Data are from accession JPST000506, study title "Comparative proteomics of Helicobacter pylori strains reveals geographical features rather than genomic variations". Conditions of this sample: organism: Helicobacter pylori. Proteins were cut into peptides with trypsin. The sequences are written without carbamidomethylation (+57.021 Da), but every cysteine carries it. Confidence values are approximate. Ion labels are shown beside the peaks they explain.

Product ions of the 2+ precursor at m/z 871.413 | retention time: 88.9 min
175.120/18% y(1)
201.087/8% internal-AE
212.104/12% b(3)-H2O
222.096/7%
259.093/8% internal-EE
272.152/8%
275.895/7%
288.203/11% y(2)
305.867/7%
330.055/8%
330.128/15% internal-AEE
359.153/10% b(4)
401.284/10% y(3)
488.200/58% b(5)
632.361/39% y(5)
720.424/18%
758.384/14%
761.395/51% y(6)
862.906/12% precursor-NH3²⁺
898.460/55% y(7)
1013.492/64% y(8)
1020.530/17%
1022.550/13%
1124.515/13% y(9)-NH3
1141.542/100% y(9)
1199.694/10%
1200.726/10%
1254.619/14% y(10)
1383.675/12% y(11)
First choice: ASAEEIQDHECAILR (very high, 99%)
PTMs: only the fixed ones | Chemical formula: C71H116N22O27S | Theoretical neutral mass: 1740.8101 Da | Matched intensity: 81% | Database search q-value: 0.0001 | Species: Helicobacter pylori | Order not fixed by the main ion series: A1-E4, C11-A12